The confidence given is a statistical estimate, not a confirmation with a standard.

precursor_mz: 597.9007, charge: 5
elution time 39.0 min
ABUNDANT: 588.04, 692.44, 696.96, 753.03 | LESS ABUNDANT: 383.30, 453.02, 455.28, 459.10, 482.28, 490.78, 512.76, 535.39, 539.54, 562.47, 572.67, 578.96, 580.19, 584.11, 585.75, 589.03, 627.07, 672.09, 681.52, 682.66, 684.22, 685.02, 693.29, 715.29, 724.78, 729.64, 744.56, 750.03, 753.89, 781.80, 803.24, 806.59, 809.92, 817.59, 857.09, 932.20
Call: AMVNSKHTAPHVTLMDEVDVTNLVAHR (90%)
Formula: C127H209N39O40S2
Monoisotopic mass: 2984.4960 Da
Precursor mass error: -9.7 ppm
Bonds covered: 10 of 26
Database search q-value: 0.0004
Taxon: Bacillus subtilis
Marked peaks:
y3+	383.30
y8++	455.28
y4+	482.28
y10++	562.47
b11++	588.04
y11++	627.07
b14++	744.56
y13++	750.03
y14++	806.59
b15++	809.92
y15++	857.09
b17++	932.20

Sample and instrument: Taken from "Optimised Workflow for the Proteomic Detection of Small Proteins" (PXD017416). The sample material stems from Bacillus subtilis subsp. subtilis str. 168. Sample details: strain: 168 trp+; material: cells (intracellular proteins); extract: Arg-C digest; method: LTQ Orbitrap Elite, CID. Frag. method: CID. Low-resolution MS/MS; allow 0.5 m/z on fragment masses.